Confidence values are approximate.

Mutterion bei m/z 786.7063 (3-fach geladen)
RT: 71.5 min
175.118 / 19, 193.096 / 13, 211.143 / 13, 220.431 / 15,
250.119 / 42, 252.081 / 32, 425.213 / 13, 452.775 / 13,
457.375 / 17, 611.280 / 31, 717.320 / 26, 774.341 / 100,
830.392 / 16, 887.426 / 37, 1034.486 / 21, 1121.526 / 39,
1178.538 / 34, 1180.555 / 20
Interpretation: NYQEAKDAFLGSFLYE(+57.02)YSR - low
Measured neutral mass: 2357.097 Da
Fragment assignments: 774.341 = y5, 250.119 = a2, 1121.526 = y8, 887.426 = y6, 1178.538 = y9, 611.280 = y4, 717.320 = b6-NH3, 1034.486 = y7, 1180.555 = b10, 175.118 = y1, 425.213 = y3

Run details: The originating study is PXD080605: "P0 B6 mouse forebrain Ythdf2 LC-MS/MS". Species: Mus musculus. Conditions of this sample: strain: C57BL/6; material: forebrain; time: postnatal day 0; genotype: Mettl14 conditional knockout (Nestin-Cre); treatment: IgG control pull-down; extract: co-immunoprecipitation, in-gel digest. The enzyme used for digestion was trypsin. How were the spectra acquired? On Q Exactive Plus, using HCD.